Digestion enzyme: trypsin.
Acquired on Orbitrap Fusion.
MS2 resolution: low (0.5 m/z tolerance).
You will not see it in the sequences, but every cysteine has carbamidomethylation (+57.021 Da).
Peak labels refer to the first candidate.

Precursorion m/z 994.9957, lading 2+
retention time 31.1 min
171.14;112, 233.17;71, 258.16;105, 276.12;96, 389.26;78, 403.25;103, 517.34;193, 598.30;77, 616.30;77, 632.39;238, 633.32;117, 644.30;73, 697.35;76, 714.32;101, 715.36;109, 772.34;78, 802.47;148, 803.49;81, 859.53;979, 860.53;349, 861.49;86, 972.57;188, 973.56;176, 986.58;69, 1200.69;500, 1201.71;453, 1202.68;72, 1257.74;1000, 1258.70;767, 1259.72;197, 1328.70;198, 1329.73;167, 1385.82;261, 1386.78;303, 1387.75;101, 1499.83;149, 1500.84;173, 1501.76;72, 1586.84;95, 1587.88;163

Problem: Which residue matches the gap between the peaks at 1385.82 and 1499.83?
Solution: The observed gap, 114.01, agrees with the residue mass of asparagine (N), 114.04.

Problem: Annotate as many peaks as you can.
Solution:
171.14  b2
258.16  y2-18
276.12  y2
389.26  y3
403.25  b4
517.34  y4
632.39  y5
644.30  b7-17
714.32  b8-18
715.36  b8-17
772.34  b9-17
802.47  y7
803.49  y7 M+1
859.53  y8
860.53  y8 M+1
972.57  y9
1200.69  y11
1201.71  y11 M+1
1257.74  y12
1258.70  y12 M+1
1328.70  y13
1329.73  y13 M+1
1385.82  y14
1499.83  y15
1500.84  y15 M+1
1586.84  y16

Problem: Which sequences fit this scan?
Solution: VAMTSNGAGPMIGGIDQLEK - 0.99

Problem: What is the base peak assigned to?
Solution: The ion y12 gives the peak at m/z 1257.74; it corresponds to the last 12 residues (GPMIGGIDQLEK), charge 1+.

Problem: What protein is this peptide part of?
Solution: 3-hydroxypropionate--CoA ligase [ADP-forming] (Nmar_1309, A9A2G6), residues 550 to 569.

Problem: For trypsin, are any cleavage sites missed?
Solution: Missed sites: 0.